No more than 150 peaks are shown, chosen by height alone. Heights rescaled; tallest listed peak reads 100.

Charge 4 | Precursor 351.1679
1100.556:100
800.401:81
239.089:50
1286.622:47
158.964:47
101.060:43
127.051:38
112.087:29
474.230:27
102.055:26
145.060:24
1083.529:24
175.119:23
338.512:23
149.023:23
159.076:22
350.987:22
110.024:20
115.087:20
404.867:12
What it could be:
  DGESGRP[Oxidation]GRP[Oxidation]GER	70%
Neutral mass: 1400.642 Da
Labelled peaks: 102.055 is immonium E, 112.087 is immonium R-NH3, 145.060 is a2, 175.119 is y1, 338.512 is y9+++, 474.230 is y4, 800.401 is y7, 1083.529 is y10-NH3, 1100.556 is y10, 1286.622 is y12

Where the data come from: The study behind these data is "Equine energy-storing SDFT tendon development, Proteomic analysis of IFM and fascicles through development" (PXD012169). Sampled organism(s): Equus caballus. Experimental condition: material: superficial digital flexor tendon interfascicular matrix; time: 1-2 years. For digestion, trypsin was used. Instrument used: Q Exactive.